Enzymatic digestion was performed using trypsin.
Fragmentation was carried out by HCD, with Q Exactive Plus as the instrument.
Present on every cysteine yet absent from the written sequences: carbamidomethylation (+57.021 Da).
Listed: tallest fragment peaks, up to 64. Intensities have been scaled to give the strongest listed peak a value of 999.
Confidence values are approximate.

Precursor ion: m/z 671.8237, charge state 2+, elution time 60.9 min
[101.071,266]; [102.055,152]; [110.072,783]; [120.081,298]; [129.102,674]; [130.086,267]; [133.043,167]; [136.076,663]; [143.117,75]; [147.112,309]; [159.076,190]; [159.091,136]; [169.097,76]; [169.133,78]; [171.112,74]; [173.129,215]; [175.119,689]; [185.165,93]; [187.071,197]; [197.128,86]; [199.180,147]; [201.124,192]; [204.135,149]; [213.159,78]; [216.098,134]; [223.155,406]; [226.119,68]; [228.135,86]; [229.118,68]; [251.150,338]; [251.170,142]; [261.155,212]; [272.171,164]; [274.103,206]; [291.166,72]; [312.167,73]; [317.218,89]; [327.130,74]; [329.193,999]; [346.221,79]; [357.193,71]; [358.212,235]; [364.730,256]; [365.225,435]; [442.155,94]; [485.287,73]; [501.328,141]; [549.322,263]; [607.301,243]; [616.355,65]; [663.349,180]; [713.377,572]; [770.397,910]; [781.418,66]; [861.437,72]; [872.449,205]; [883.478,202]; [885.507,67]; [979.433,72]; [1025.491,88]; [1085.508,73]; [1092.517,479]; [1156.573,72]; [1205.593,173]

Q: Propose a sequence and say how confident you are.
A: GETGDLGPMGVPGR
Estimated confidence: 99%

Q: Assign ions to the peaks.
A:
175.119,y1 +R
329.193,y3 +PG
485.287,y5 +GV
713.377,y7 +PM
357.193,y7²⁺
770.397,y8 +G
883.478,y9 +L
1156.573,y12 +TGD
187.071,b2 +GE
312.167,y3-NH3
327.130,b4-H2O
442.155,b5-H2O
159.076,a2
274.103,int. TGD
102.055,imm E